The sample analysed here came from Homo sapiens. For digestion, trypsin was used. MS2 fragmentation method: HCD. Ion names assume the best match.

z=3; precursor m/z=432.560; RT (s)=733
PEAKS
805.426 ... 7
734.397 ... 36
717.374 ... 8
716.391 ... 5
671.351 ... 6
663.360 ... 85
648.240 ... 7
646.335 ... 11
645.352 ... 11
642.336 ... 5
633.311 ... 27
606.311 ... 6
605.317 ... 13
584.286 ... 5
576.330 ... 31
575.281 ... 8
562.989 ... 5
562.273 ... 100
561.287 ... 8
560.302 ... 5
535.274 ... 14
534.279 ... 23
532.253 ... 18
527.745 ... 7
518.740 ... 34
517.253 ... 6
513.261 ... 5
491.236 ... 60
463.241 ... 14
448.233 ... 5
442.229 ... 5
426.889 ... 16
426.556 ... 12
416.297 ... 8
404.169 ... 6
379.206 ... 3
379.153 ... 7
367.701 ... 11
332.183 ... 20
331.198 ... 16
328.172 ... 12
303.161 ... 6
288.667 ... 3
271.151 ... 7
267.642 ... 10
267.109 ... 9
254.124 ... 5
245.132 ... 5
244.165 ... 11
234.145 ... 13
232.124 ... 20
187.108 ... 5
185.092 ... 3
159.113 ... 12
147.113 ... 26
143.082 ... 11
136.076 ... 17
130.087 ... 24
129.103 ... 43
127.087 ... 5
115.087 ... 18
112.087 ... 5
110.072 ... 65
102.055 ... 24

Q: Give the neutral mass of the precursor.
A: Computed: 1294.658 Da. Method: (m/z − 1.00728) × 3.

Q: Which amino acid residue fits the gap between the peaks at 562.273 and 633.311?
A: The observed gap, 71.038, agrees with the residue mass of alanine (A), 71.037.

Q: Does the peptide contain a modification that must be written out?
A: Yes, it carries carbamidomethylation on C8.

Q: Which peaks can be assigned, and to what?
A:
147.113: y1
416.297: y3
576.330: y4
288.667: y4^2
663.360: y5
332.183: y5^2
734.397: y6
367.701: y6^2
805.426: y7
513.261: y9^2
271.151: b2
328.172: b3
491.236: b4
562.273: b5
633.311: b6
518.740: b9^2
575.281: b10^2
129.103: y1-H2O
130.087: y1-NH3
645.352: y5-H2O
646.335: y5-NH3
716.391: y6-H2O
717.374: y6-NH3
254.124: b2-NH3
463.241: a4
534.279: a5
605.317: a6
426.556: precursor-H2O^3
115.087: int(AA-CO)
143.082: int(AA)
404.169: int(SC[Carbamidomethyl]R)
448.233: int(RGYA)
517.253: int(SC[Carbamidomethyl]RI)
112.087: immonium R-NH3
136.076: immonium Y
426.889: precursor-H2O^3+i

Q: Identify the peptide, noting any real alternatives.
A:
#1 NRGYAASC[Carbamidomethyl]RIK | secure